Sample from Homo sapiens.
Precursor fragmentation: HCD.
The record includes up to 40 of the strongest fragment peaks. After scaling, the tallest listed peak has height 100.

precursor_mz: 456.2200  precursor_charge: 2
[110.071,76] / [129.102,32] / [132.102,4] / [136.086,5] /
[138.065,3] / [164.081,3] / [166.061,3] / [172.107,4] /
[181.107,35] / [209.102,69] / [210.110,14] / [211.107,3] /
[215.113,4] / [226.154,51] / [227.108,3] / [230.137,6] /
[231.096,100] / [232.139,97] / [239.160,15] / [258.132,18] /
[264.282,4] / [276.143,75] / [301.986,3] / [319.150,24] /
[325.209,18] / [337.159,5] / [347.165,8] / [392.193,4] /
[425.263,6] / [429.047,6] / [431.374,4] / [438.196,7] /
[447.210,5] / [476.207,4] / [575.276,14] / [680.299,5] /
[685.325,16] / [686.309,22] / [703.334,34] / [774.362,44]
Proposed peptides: {"HAQVEDGR": "secure, 99%"}
Precursor error: -0.3 ppm; Cleavages seen: 5 of 7; Protein's organism: Homo sapiens; Precursor neutral mass: 910.425 Da; Order taken from the database: H1-A2, G7-R8
Explained peaks: 232.139 (y2) | 347.165 (y3) | 476.207 (y4) | 575.276 (y5) | 703.334 (y6) | 209.102 (b2) | 337.159 (b3) | 680.299 (b6) | 215.113 (y2-NH3) | 685.325 (y6-H2O) | 686.309 (y6-NH3) | 319.150 (b3-H2O) | 181.107 (a2) | 447.210 (parent-H2O 2+) | 110.071 (H immonium)